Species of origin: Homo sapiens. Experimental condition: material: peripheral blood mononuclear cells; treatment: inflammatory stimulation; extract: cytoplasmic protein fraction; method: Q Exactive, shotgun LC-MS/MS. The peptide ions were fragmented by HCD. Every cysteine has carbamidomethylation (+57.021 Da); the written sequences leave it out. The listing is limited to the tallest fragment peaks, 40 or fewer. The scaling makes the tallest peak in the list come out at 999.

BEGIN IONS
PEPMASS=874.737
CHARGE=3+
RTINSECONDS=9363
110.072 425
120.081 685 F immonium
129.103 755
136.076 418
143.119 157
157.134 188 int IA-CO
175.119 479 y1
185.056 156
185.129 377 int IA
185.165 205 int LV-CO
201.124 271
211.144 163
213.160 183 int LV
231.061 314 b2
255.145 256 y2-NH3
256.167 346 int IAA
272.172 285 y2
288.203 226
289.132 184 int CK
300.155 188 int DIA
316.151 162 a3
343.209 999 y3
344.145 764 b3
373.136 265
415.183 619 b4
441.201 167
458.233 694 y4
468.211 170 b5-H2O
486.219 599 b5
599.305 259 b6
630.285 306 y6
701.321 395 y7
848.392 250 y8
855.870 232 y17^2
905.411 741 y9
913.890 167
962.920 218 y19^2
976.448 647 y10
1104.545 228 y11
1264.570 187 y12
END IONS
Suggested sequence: DDIAALVVDNGSGMCKAGFAGDDAPR - 99%
Matched intensity: 78% | Cleavages seen: 18 of 25 | From protein: Actin, cytoplasmic 1 (ACTB, P60709) | Measured neutral mass: 2621.189 Da | Order taken from the database: V8-D9, N10-M14, G21-D22